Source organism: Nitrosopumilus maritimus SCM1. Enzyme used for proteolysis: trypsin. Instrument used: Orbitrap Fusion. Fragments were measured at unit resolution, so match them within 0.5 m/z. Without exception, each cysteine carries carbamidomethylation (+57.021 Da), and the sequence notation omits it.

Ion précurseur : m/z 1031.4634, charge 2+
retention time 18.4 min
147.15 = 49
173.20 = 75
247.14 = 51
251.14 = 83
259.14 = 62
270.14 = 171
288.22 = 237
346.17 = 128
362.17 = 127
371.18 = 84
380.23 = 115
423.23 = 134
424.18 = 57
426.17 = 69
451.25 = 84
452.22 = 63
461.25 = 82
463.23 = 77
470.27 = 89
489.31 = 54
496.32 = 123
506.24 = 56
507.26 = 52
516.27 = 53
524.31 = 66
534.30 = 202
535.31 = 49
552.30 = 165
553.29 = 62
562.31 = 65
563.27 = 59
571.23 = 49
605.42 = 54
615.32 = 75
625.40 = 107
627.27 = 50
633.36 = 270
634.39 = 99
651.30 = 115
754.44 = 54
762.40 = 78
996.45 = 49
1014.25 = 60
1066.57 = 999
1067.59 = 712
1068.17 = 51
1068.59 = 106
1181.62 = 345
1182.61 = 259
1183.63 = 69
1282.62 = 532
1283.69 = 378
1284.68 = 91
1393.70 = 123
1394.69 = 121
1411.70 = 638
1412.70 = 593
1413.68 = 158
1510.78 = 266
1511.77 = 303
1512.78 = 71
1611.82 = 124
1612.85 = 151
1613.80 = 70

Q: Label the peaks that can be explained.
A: [(147.15, "y1 +K"), (496.32, "y4 +SYV"), (625.40, "y5 +E"), (754.44, "y6 +E"), (1066.57, "y9 +PNT"), (1181.62, "y10 +D"), (1282.62, "y11 +T"), (1411.70, "y12 +E"), (1510.78, "y13 +V"), (1611.82, "y14 +T"), (173.20, "b2 +AT"), (288.22, "b3 +D"), (451.25, "b4 +Y"), (552.30, "b5 +T"), (651.30, "b6 +V"), (996.45, "b9 +ETD"), (1393.70, "y12-H2O"), (270.14, "b3-H2O"), (534.30, "b5-H2O"), (633.36, "b6-H2O"), (762.40, "b7-H2O"), (423.23, "a4"), (524.31, "a5"), (553.29, "b5 13C"), (634.39, "b6-H2O 13C"), (1067.59, "y9 13C"), (1182.61, "y10 13C"), (1283.69, "y11 13C"), (1412.70, "y12 13C"), (1511.77, "y13 13C"), (1612.85, "y14 13C")]

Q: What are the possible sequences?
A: ATDYTVETDPNTEESYVK
Probability correct: 99%

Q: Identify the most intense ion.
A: The peak at m/z 1066.57 is assigned to y9, which represents the last 9 residues (PNTEESYVK), charge 1+.